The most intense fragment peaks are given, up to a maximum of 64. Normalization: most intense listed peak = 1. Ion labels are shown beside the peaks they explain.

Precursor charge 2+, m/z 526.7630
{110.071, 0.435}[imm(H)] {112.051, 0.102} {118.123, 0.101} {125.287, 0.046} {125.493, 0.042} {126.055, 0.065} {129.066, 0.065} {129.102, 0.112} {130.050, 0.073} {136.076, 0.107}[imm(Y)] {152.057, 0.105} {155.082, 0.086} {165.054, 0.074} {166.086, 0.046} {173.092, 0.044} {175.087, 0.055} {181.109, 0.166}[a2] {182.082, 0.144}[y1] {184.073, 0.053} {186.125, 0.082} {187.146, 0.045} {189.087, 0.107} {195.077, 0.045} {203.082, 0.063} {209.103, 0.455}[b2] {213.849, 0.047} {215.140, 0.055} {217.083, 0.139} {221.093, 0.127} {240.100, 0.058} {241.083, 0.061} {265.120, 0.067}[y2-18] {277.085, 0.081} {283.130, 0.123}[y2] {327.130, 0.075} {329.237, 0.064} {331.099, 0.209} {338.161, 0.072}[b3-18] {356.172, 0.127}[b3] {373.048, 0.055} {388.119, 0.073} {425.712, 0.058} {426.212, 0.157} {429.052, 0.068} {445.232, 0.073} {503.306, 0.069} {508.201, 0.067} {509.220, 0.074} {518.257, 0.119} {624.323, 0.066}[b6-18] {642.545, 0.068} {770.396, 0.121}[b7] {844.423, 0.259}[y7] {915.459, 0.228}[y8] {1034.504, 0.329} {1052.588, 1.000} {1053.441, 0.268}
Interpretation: HAFSKAQTY - 99%
PTMs: none
Elemental formula: C48H69N13O14
Mass error: +2.6 ppm
Backbone bonds with an ion: 5 of 8
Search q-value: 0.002
Taxon: Homo sapiens
Residues the ladder does not order: S4-Q7

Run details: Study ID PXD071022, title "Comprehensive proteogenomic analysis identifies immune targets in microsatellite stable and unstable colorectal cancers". The sample is from Homo sapiens. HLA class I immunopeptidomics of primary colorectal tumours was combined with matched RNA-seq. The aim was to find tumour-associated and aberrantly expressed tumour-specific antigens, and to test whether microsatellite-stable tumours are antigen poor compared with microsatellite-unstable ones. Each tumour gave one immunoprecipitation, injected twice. Sample details: material: primary tumor tissue (large intestine); clinical group: colorectal adenocarcinoma; extract: HLA class I peptides (W6/32 immunoprecipitation). No protease step here; the peptides were measured undigested. Recorded on Orbitrap Ascend.